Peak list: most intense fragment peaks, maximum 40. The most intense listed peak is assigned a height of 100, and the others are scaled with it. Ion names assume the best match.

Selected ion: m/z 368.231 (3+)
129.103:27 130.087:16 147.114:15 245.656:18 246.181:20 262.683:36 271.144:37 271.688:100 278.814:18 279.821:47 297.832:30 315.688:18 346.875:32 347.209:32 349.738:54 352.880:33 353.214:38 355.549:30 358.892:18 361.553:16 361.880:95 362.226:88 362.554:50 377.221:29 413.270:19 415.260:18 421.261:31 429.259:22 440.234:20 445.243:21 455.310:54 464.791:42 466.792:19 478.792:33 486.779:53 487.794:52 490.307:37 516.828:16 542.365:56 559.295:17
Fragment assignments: 147.11: y1, 246.18: y2, 377.22: y3, 490.31: y4, 245.66: y4 2+, 466.79: y8 2+, 455.31: b4, 429.26: b8 2+, 478.79: b9 2+, 129.10: y1-H2O, 130.09: y1-NH3, 315.69: y6-H2O 2+, 362.23: p-H2O 3+, 362.55: p-NH3 3+
Shortlist: {"AVRKSAIMVK": "secure"}
Explained intensity: 32% | Backbone bonds with an ion: 6 of 9 | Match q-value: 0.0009 | Source protein: Peroxisomal acyl-coenzyme A oxidase 1 (ACOX1, Q15067) | Position in protein: 63-72 | Residues the ladder does not order: A1-V2, R3-K4, S5-A6

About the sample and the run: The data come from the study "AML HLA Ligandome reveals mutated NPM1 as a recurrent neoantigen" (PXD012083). The sample under study is from Homo sapiens. Conditions of this sample: material: peripheral blood mononuclear cells; clinical group: acute myeloid leukemia; extract: HLA-bound peptides (immunoprecipitation). Which protease was used? None; the peptides were measured undigested. The experiment used CID for fragmentation.